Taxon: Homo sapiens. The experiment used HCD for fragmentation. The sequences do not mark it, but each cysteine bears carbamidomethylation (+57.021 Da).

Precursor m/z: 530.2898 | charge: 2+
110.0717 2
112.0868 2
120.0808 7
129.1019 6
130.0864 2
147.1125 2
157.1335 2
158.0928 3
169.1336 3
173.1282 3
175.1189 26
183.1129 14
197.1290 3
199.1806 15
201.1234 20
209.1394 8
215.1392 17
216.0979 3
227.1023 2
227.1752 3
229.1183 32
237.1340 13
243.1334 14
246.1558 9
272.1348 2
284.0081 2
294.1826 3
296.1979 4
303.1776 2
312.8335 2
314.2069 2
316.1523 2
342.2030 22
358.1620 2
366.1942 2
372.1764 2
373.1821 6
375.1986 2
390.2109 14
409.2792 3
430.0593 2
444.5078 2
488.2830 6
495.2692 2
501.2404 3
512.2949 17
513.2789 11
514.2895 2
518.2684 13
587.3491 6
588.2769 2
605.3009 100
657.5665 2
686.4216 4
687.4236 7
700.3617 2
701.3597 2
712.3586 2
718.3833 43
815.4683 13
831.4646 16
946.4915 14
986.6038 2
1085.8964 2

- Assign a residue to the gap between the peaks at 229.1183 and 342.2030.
  Gap of 113.0847 observed, consistent with residue mass 113.0841 for leucine or isoleucine (L/I).

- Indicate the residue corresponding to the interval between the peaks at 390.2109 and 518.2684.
  Measured gap 128.0575 versus residue mass 128.0586: a match to glutamine (Q).

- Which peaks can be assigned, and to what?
  y1 +R = 175.1189; y2 +Q = 303.1776; y3 +S = 390.2109; y4 +Q = 518.2684; y5 +S = 605.3009; y6 +L = 718.3833; y7 +L = 831.4646; y8 +D = 946.4915; b2 +LD = 229.1183; b3 +L = 342.2030; y1-NH3 = 158.0928; y3-NH3 = 373.1821; y4-NH3 = 501.2404; y5-NH3 = 588.2769; y6-NH3 = 701.3597; a2 = 201.1234; a3 = 314.2069; int(LL-CO) = 199.1806; int(SQ) = 216.0979; int(LL) = 227.1752; imm(R-NH3) = 112.0868

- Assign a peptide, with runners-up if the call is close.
  1) LDLLSQSQR, probability 99%

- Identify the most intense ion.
  Identity of m/z 605.3009: y5 - the last 5 residues (SQSQR), charge 1+.

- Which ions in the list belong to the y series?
  y1, y2, y3, y4, y5, y6, y7 and y8.

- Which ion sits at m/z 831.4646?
  At m/z 831.4646 the ion is y7, which denotes the last 7 residues (LLSQSQR), charge 1+.